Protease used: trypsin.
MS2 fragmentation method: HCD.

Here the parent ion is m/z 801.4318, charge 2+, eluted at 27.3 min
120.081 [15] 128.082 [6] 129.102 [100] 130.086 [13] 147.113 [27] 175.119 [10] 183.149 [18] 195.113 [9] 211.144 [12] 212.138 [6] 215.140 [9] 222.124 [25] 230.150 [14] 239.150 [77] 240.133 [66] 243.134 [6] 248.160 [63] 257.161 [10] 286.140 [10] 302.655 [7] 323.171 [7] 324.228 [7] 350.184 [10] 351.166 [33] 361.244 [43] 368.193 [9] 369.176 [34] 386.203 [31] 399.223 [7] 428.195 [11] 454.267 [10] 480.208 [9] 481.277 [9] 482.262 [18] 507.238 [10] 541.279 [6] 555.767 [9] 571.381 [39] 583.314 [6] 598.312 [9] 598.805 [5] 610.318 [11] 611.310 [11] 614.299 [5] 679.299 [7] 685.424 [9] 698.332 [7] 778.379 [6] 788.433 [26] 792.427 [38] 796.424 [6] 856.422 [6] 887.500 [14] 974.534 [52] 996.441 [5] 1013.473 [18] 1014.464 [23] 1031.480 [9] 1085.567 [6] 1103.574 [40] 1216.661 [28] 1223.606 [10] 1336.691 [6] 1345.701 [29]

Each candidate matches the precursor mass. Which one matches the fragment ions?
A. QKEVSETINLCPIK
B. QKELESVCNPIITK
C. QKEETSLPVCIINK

The answer is B.

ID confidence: near certain, 99%
Assignments: [(129.102, "y1-H2O"), (239.150, "b2-H2O"), (240.133, "b2-NH3"), (248.160, "y2"), (974.534, "y9"), (361.244, "y3"), (1103.574, "y10"), (571.381, "y5"), (792.427, "p-H2O++"), (369.176, "b3-NH3"), (386.203, "b3"), (1345.701, "y12"), (1216.661, "y11"), (147.113, "y1"), (788.433, "y7"), (1014.464, "b9-NH3"), (183.149, "int. PI-CO"), (482.262, "b4-NH3"), (1013.473, "b9-H2O"), (887.500, "y8"), (230.150, "y2-H2O"), (130.086, "y1-NH3"), (211.144, "int. PI"), (610.318, "b5-H2O"), (428.195, "int. CNPI"), (257.161, "b2"), (1223.606, "b11-H2O"), (507.238, "b9-H2O++"), (555.767, "b10-H2O++"), (481.277, "b4-H2O"), (215.140, "int. IT"), (368.193, "b3-H2O"), (1031.480, "b9"), (685.424, "y6"), (324.228, "int. PII"), (698.332, "b6-NH3"), (1085.567, "y10-H2O"), (243.134, "int. EL"), (1336.691, "b12-H2O"), (796.424, "b7-H2O")]